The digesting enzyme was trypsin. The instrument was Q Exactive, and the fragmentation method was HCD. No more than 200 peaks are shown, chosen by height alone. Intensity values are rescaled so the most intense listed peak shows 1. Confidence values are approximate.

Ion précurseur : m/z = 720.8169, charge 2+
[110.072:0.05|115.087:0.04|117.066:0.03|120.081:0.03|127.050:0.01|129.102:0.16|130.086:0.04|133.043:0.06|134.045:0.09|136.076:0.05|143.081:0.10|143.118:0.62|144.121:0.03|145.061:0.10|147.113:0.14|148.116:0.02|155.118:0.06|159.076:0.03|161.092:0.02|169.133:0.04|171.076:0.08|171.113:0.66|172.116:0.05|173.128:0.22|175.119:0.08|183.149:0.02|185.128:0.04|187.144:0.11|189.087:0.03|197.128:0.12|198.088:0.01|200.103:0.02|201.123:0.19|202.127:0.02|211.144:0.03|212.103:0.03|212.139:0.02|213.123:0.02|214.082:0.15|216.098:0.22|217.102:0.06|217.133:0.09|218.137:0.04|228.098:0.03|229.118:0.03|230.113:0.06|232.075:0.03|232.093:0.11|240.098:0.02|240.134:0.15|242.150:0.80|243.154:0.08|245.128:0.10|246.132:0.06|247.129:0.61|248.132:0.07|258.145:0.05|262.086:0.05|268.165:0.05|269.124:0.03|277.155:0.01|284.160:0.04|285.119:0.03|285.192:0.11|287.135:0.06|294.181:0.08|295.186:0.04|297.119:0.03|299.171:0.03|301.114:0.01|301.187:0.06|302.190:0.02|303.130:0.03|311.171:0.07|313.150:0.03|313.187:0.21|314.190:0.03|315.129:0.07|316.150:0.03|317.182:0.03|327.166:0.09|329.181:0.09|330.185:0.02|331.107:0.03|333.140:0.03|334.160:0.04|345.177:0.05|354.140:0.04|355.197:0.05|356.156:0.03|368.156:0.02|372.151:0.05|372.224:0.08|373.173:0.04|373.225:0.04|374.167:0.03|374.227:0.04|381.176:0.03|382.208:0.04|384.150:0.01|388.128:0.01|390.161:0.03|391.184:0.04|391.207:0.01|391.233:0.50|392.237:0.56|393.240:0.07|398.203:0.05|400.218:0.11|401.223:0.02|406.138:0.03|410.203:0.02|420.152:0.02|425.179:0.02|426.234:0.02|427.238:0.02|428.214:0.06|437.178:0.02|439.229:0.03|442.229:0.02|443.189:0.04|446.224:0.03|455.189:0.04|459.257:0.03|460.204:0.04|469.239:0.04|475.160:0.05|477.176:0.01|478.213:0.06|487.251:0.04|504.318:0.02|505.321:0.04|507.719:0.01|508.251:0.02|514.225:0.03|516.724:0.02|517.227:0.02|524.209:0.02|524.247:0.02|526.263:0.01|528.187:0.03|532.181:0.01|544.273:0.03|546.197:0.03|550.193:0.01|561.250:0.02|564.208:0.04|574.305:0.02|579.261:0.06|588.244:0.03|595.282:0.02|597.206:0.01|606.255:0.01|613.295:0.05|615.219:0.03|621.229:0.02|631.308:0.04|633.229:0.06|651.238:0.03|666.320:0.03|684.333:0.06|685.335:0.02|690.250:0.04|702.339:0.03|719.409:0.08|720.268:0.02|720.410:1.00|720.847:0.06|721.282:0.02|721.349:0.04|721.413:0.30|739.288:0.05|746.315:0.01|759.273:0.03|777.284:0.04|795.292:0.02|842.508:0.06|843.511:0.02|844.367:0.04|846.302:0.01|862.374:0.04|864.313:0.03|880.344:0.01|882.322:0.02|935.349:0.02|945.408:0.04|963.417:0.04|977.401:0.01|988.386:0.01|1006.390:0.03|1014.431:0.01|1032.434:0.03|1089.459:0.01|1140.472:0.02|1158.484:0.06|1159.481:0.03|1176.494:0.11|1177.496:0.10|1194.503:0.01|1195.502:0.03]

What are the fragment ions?
242.15	b3
171.11	b2
143.12	a2
247.13	y2
216.10	internal GSA
173.13	internal SL-CO
313.19	b4
201.12	internal SL
240.13	internal GSL-H2O
214.08	internal SSG-H2O
1176.49	b14-H2O
285.19	a4
400.22	b5
232.09	internal SSG
145.06	internal SG
1177.50	b14-H2O M+1
143.08	internal AA
134.05	y1
243.15	b3 M+1
171.08	internal TS-H2O
372.22	a5
248.13	y2 M+1
230.11	internal AAS
684.33	b9-H2O
133.04	C(cam) immonium
579.26	y6
478.21	y5
217.10	internal GSA M+1
258.15	internal GSL
172.12	b2 M+1
262.09	internal C(cam)T
739.29	y7
345.18	internal SGSL
613.30	b8-H2O
487.25	b6
373.23	a5 M+1
862.37	b10
115.09	internal AA-CO
844.37	b10-H2O
460.20	y5-H2O
631.31	b8
469.24	b6-H2O
963.42	b11
391.18	y4
382.21	b5-H2O
945.41	b11-H2O
373.17	y4-H2O
334.16	y3
185.13	internal IA
333.14	internal TSGS
144.12	a2 M+1
189.09	internal TS
702.34	b9
314.19	b4 M+1
159.08	internal AS
117.07	internal SG-CO
459.26	a6
544.27	b7
229.12	y2-H2O
316.15	y3-H2O
303.13	internal ASSG
1032.43	b12-H2O
212.10	internal AAS-H2O
406.14	internal C(cam)TSG
232.08	internal AC(cam)
561.25	y6-H2O
401.22	b5 M+1
420.15	internal SAC(cam)T
202.13	internal SL M+1
161.09	internal TS-CO
685.34	b9-H2O M+1
526.26	b7-H2O
1089.46	b13-H2O
1194.50	b14
198.09	internal GSA-H2O
127.05	internal SG-H2O

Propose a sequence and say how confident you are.
GIAASSGSAC(cam)TSGSLD
Confidence: 0.99

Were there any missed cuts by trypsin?
No missed cleavages.

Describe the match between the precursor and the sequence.
The m/z calculates to 720.8172, so the error is -0.4 ppm.

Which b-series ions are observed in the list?
b2, b3, b4, b5, b6, b7, b8, b9, b10, b11 and b14.